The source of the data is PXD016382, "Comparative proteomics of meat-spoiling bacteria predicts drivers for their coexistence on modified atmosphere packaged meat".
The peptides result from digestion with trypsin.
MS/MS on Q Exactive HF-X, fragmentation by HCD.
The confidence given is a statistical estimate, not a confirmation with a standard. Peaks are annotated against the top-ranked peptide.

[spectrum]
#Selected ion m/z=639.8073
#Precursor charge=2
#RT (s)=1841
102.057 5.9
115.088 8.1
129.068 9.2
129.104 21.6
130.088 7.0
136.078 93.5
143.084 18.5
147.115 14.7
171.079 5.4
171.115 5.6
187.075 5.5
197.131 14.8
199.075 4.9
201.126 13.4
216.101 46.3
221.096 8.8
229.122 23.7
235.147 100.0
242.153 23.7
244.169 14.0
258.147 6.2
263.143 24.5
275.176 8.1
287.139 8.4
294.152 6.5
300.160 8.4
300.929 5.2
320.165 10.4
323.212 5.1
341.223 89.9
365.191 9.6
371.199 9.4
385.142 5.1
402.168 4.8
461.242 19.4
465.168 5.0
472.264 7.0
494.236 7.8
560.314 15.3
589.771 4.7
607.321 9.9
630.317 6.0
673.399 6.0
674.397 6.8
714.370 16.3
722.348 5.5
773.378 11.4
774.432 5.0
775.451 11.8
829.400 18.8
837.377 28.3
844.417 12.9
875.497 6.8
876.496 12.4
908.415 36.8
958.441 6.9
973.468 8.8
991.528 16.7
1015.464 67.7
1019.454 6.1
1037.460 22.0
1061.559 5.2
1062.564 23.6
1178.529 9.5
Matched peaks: y1 (147.115), y2 (294.152), y3 (365.191), y4 (494.236), y5 (607.321), y6 (722.348), y7 (837.377), y8 (908.415), y9 (1037.460), b2 (143.084), b3 (242.153), b4 (371.199), y1-H2O (129.104), y1-NH3 (130.088), y7-CH4SO (773.378), y8-CH4SO (844.417), y9-CH4SO (973.468), y9-H2O (1019.454), a2 (115.088), int AVE (300.160), imm(E) (102.057)
Candidate: AAVEAN[Deamidated]DIEAM[Oxidation]K (0.50); else AAVEAN[Deamidated]DLEAM[Oxidation]K (0.50)
I/L variants: identical fragment masses.